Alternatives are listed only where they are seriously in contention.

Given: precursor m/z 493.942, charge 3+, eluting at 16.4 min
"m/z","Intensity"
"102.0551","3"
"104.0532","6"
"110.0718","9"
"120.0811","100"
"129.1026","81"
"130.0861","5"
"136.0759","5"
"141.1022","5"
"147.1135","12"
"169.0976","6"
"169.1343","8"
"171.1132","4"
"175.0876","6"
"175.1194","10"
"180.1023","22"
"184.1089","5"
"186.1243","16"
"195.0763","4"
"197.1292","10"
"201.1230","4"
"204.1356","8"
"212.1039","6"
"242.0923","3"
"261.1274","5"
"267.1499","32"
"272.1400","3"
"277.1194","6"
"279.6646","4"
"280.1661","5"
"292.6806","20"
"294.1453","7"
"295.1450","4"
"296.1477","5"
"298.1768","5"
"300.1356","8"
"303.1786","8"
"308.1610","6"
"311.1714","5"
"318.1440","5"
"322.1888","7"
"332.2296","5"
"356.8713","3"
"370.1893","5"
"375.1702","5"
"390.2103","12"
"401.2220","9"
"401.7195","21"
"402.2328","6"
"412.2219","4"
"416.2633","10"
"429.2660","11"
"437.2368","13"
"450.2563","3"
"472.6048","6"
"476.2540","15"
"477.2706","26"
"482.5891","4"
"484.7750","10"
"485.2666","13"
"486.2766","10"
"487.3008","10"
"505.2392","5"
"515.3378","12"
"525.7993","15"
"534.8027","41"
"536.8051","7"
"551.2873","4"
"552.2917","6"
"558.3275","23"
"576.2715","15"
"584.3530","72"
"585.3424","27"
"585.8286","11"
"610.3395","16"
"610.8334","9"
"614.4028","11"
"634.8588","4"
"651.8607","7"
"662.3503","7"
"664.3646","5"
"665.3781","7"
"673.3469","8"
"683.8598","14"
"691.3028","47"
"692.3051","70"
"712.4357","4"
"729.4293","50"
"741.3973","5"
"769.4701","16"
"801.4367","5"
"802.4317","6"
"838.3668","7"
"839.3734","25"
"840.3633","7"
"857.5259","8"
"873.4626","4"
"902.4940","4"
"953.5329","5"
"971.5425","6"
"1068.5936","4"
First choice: IM[Oxidation]FGLTKDPEKGK
Match probability: 90%
Elemental formula: C66H110N16O20S
Explained intensity: 28%
Bond coverage: 10 of 12
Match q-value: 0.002
Protein: DUF4264 domain-containing protein (SAMN02745219_00904, A0A1M6DG56)
Annotation: y1 (147.1135); y2 (204.1356); y3 (332.2296); y5 (558.3275); y5²⁺ (279.6646); y6 (673.3469); y7 (801.4367); y7²⁺ (401.2220); y8 (902.4940); y10²⁺ (536.8051); y11²⁺ (610.3395); y12²⁺ (683.8598); b2 (261.1274); y1-H2O (129.1026); y1-NH3 (130.0861); y2-H2O (186.1243); y12-CH4SO²⁺ (651.8607); b2-CH4SO (197.1292); precursor-CH4SO³⁺ (472.6048); imm. E (102.0551); imm. M (104.0532); imm. F (120.0811)
Likely also present: FFDADSQR (2+, m/z 493.22): y1 (175.1194); b2 (295.1450); y2 (303.1786); y3 (390.2103); y4 (505.2392); y5 (576.2715); y6 (691.3028); y7 (838.3668)

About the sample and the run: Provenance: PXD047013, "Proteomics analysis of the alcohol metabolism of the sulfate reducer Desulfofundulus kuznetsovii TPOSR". Sample species: Desulfofundulus sp. TPOSR. Experimental condition: strain: TPOSR (DSM 110707); genome: GCF_011393055.1; material: cells; treatment: lactate (20 mM) as electron donor; time: mid-exponential phase. Protein cleavage by trypsin. Spectra from Orbitrap Exploris 480, fragmentation method HCD.